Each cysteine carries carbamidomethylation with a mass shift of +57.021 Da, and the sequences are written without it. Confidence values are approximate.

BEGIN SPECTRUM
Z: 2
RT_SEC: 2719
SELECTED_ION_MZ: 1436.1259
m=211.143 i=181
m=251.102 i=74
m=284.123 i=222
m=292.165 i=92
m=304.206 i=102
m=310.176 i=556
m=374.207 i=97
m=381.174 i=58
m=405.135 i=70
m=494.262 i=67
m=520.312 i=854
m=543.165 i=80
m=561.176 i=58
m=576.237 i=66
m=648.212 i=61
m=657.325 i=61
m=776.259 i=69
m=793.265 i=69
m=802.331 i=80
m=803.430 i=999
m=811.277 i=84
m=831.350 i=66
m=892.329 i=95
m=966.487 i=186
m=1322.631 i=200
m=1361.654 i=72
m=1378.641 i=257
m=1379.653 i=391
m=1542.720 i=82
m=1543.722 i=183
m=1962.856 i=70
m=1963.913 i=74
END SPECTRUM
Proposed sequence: SADDGDSYVFCLYGPSGNYPGEPIYK
Match confidence: fairly high, 90%
Alternative assignments: none
Modified residues: only the fixed ones; Chemical formula: C129H179N29O44S; Calculated mass: 2870.2381 Da; Intensity explained: 81%; Bond coverage: 8 of 25; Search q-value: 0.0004; Protein match: Cysteine-rich venom protein (A0A646QFR5); Location: 165-190
Peak labels: [(211.143, "internal PI"), (251.102, "internal SY"), (284.123, "internal PGE"), (292.165, "y2-H2O"), (310.176, "y2"), (374.207, "internal PIY"), (381.174, "internal PGEP"), (494.262, "internal PGEPI"), (520.312, "y4"), (543.165, "b6-H2O"), (561.176, "b6"), (648.212, "b7"), (657.325, "internal PGEPIY"), (793.265, "b8-H2O"), (803.430, "y7"), (811.277, "b8"), (892.329, "b9-H2O"), (966.487, "y8"), (1361.654, "y13-NH3"), (1378.641, "y13"), (1379.653, "y13 isotope")]

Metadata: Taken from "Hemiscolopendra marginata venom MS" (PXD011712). The material is from Hemiscolopendra marginata. Conditions of this sample: material: whole venom; treatment: spiked with E. coli protein standards. Protein digestion was performed with trypsin. Acquisition instrument: Q Exactive.